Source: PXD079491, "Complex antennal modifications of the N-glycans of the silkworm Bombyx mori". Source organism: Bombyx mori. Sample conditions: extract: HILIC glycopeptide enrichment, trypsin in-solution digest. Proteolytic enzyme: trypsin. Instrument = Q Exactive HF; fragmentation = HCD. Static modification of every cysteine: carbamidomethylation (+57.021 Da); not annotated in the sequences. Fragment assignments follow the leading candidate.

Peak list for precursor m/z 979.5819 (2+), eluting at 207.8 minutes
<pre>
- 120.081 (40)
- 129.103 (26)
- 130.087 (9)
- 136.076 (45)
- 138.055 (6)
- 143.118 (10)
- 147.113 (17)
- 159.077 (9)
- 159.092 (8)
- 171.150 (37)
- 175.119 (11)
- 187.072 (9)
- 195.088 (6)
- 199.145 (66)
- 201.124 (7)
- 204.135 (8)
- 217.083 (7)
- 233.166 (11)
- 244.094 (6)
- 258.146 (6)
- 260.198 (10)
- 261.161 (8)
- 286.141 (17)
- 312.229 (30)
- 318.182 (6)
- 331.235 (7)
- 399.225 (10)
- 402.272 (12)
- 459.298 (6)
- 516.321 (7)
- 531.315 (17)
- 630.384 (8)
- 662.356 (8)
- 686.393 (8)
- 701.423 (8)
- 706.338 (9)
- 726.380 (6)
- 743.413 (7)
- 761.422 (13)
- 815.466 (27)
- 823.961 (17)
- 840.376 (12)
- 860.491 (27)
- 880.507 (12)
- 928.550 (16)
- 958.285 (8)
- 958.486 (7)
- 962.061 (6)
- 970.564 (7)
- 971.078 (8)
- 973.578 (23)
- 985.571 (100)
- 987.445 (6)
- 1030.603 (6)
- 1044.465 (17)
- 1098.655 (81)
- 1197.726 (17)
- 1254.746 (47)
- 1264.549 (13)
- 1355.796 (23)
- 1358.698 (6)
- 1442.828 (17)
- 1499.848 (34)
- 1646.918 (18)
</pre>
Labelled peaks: y1 +K = 147.11, y2 +L = 260.20, y3 +A = 331.24, y4 +A = 402.27, y5 +E = 531.32, y6 +V = 630.38, y7 +A = 701.42, y8 +N = 815.47, y9 +L = 928.55, y10 +G = 985.57, y11 +I = 1098.66, y12 +V = 1197.73, y13 +G = 1254.75, y14 +T = 1355.80, y15 +S = 1442.83, y16 +G = 1499.85, y17 +F = 1646.92, y17++ = 823.96, y18++ +I = 880.51, b2 +VV = 199.15, b3 +I = 312.23, b4 +F = 459.30, b5 +G = 516.32, b8 +STG = 761.42, b9 +V = 860.49, b10 +I = 973.58, b11 +G = 1030.60, y1-H2O = 129.10, y1-NH3 = 130.09, b7-H2O = 686.39, b8-H2O = 743.41, a2 = 171.15, prec-H2O++ = 970.56, internal TG = 159.08, internal IF-CO = 233.17, internal TGV = 258.15, internal IF = 261.16, internal IFG = 318.18, immonium F = 120.08
Peptide candidates:
* VVIFGSTGVIGLNAVEAALK, 99%
Molecular formula: C90H152N22O26 | Precursor error: +12.5 ppm | Matched intensity: 77% | Backbone bonds with an ion: 18 of 19 | From protein: NAD(P)-binding domain-containing protein (A0A8R2R8H8) | Position in protein: 4-23 | Protein's organism: Bombyx mori